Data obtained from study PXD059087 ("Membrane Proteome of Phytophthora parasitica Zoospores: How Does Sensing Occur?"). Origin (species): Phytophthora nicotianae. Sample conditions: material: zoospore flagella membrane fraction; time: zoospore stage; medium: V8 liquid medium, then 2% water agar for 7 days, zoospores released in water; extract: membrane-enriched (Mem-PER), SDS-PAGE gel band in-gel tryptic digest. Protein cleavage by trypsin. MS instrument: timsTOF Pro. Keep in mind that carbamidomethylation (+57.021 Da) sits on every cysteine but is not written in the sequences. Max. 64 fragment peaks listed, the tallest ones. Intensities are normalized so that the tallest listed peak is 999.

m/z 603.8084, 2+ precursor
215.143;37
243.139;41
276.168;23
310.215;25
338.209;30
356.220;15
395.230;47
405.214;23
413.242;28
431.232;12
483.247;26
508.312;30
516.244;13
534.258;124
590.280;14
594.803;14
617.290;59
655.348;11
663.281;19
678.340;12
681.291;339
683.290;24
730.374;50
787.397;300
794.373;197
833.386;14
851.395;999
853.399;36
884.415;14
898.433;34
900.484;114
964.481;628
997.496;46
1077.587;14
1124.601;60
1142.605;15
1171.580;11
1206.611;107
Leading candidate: ELIGLM(ox)EETR (99%)
Calculated mass: 1205.5962 Da; Error: +5.0 ppm; Cleavages seen: 7 of 9; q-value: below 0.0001; Observed mass: 1205.602 Da
Assignments:
215.143 a2
276.168 y2
338.209 b3-H2O
356.220 b3
395.230 b4-H2O
405.214 y3
413.242 b4
431.232 internal IGLM(ox)
508.312 b5-H2O
516.244 y4-H2O
534.258 y4
594.803 prec-H2O++
617.290 y5-CH4SO
655.348 b6-H2O
663.281 y5-H2O
681.291 y5
730.374 y6-CH4SO
787.397 y7-CH4SO
794.373 y6
833.386 y7-H2O
851.395 y7
900.484 y8-CH4SO
964.481 y8
1206.611 prec